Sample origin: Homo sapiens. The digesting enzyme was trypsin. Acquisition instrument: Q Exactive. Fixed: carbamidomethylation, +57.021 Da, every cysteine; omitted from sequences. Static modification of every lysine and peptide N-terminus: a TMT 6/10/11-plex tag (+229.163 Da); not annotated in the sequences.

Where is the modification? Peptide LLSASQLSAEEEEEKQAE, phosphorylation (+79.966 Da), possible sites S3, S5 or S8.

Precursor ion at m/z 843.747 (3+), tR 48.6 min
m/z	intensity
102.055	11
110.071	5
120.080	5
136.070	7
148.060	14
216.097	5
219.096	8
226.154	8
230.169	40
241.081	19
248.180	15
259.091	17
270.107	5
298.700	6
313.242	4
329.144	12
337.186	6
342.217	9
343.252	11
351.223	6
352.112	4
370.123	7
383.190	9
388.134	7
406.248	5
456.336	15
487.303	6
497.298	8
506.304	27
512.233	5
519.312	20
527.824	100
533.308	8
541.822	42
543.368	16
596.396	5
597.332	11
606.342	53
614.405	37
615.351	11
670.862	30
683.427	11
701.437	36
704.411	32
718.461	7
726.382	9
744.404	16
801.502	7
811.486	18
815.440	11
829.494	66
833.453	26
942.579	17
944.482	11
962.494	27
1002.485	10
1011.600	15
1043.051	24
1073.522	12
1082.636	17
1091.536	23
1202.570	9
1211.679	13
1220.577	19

The ions b5 at 701.437, b6 at 829.494 and b7 at 942.579 fit S8 and not S5. What is seen for b4 at 614.405, b5 at 701.437 and b6 at 829.494 fits S8 and does not fit S3. The modified site is S8, giving LLSASQLS(+79.97)AEEEEEKQAE.

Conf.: confident, 99%
Identified fragments: 148.060 (y1), 219.096 (y2), 704.411 (y4), 833.453 (y5), 962.494 (y6), 1091.536 (y7), 1220.577 (y8), 343.252 (b1), 456.336 (b2), 543.368 (b3), 614.405 (b4), 701.437 (b5), 829.494 (b6), 942.579 (b7), 329.144 (y3-H2O), 815.440 (y5-H2O), 944.482 (y6-H2O), 1073.522 (y7-H2O), 1202.570 (y8-H2O), 596.396 (b4-H2O), 683.427 (b5-H2O), 811.486 (b6-H2O), 1011.600 (b8-H3PO4), 1082.636 (b9-H3PO4), 1211.679 (b10-H3PO4), 1043.051 (b15-H3PO4^2), 801.502 (a6), 216.097 (int SQ), 241.081 (int EE-H2O), 259.091 (int EE), 370.123 (int EEE-H2O), 388.134 (int EEE), 487.303 (int EK), 744.404 (int EEKQ), 102.055 (imm. E), 230.169 (intact tag)